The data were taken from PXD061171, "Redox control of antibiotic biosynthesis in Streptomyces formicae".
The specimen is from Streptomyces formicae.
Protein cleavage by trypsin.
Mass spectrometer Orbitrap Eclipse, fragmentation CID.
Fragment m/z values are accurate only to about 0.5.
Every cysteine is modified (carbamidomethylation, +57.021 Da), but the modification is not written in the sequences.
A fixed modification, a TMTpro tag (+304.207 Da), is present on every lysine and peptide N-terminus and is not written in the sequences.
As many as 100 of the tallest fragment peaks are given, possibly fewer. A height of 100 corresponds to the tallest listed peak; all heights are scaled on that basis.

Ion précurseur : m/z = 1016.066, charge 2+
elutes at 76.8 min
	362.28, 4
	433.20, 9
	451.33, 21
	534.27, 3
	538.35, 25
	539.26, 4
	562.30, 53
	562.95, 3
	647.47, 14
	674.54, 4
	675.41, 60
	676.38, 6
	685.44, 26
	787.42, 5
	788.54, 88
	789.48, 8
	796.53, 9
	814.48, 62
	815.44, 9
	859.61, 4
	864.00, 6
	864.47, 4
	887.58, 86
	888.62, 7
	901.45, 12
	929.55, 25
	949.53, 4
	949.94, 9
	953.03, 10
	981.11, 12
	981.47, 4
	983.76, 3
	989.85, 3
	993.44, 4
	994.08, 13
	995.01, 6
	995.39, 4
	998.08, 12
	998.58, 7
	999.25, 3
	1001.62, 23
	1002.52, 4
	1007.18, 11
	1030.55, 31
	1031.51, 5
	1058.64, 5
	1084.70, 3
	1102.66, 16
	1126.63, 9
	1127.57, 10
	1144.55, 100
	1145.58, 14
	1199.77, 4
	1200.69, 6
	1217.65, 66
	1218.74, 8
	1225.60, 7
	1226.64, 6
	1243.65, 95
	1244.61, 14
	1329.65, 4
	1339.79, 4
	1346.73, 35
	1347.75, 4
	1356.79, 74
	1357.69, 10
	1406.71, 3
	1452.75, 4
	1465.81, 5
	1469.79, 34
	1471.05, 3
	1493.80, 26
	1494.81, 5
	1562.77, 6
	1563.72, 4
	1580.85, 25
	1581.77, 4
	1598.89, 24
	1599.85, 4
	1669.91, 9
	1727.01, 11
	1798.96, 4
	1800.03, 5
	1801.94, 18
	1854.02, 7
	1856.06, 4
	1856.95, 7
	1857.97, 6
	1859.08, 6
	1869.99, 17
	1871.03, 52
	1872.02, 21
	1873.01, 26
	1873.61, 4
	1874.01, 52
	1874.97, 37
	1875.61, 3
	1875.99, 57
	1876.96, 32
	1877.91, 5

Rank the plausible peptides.
1) GAEIIVNTDEFSK 99%

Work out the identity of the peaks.
* 1144.55 = y7+
* 1243.65 = y8+
* 788.54 = b5+
* 887.58 = b6+
* 1356.79 = y9+
* 1217.65 = b9+
* 814.48 = y4+
* 675.41 = b4+
* 562.30 = b3+
* 1346.73 = b10+
* 1469.79 = y10+
* 1030.55 = y6+
* 685.44 = y3+
* 1493.80 = b11+
* 1580.85 = b12+
* 538.35 = y2+
* 929.55 = y5+
* 1598.89 = y11+
* 1001.62 = b7+
* 451.33 = y1+
* 1102.66 = b8+
* 1244.61 = y8+ isotope
* 1145.58 = y7+ isotope
* 647.47 = a4+
* 1007.18 = precursor-H2O++
* 1127.57 = y7-NH3+
* 1357.69 = y9+ isotope
* 796.53 = y4-H2O+
* 433.20 = b2+
* 1126.63 = y7-H2O+
* 1669.91 = y12+
* 815.44 = y4+ isotope
* 1218.74 = b9+ isotope
* 789.48 = b5+ isotope
* 888.62 = b6+ isotope
* 1225.60 = y8-H2O+
* 1200.69 = b9-NH3+
* 1562.77 = b12-H2O+
* 676.38 = b4+ isotope
* 1031.51 = y6+ isotope
* 1494.81 = b11+ isotope
* 1465.81 = a11+
* 859.61 = a6+
* 1347.75 = b10+ isotope
* 1452.75 = y10-NH3+
* 1599.85 = y11+ isotope
* 1329.65 = b10-NH3+
* 1339.79 = y9-NH3+
* 1199.77 = b9-H2O+
* 362.28 = b1+
* 539.26 = y2+ isotope
* 1002.52 = b7+ isotope
* 1084.70 = b8-H2O+
* 534.27 = a3+